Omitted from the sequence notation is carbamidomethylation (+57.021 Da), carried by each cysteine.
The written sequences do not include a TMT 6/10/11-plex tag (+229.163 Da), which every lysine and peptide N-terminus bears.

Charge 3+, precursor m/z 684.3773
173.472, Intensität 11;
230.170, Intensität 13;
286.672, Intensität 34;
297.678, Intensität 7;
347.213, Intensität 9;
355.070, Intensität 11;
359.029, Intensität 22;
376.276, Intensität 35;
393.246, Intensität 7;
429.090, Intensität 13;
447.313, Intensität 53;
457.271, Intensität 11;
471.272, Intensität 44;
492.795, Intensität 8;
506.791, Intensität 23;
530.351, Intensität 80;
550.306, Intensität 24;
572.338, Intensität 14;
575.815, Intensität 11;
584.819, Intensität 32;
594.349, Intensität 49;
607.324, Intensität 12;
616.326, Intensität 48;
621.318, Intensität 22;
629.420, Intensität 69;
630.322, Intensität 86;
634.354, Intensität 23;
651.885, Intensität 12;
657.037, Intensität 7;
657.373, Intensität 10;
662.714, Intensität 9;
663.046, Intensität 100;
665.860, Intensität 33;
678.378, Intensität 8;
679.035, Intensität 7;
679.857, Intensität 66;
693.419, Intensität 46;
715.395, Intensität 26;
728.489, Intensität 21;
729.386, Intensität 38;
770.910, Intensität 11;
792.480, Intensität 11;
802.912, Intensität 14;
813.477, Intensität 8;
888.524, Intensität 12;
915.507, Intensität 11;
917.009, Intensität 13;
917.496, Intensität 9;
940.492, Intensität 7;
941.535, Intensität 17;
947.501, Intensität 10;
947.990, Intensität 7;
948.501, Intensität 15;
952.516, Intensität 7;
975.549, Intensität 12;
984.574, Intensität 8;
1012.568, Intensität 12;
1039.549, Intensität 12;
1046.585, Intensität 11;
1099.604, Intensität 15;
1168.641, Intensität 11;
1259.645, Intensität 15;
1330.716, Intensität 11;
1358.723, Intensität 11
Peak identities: 376.276 y1; 447.313 y2; 594.349 y3; 297.678 y3++; 693.419 y4; 347.213 y4++; 792.480 y5; 952.516 y6; 1039.549 y7; 572.338 b3; 286.672 b3++; 813.477 b5; 941.535 b6; 471.272 b6++; 1012.568 b7; 506.791 b7++; 1099.604 b8; 550.306 b8++; 1259.645 b9; 630.322 b9++; 679.857 b10++; 729.386 b11++; 802.912 b12++; 530.351 y3-CH4SO; 629.420 y4-CH4SO; 728.489 y5-CH4SO; 975.549 y7-CH4SO; 1046.585 y8-CH4SO; 621.318 b9-H2O++; 984.574 a7; 663.046 precursor-CH4SO+++; 678.378 precursor-H2O+++; 230.170 intact tag
Peptide call: RADQLQASCVVM(+15.99)AK
Certainty: 0.99
Molecular formula: C80[13C]8H153N23[15N]2O26S2
Calculated monoisotopic mass: 2050.1069 Da
Matched intensity: 69%
Protein: UspA domain-containing protein (CHLRE_12g542350v5, A8IXZ2)
Residues the ladder does not order: R1-D3, Q4-L5

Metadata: Organism of origin: Chlamydomonas reinhardtii. The study examines extracellular vesicles released by the green microalga Chlamydomonas reinhardtii at different growth stages and under nitrogen depletion. EV proteomes were compared across logarithmic growth, nitrogen depletion and plateau (stationary) stage cultures, each in triplicate. Digestion of the proteins employed trypsin. Mass spectrometer: Orbitrap Fusion. Fragmentation method: HCD.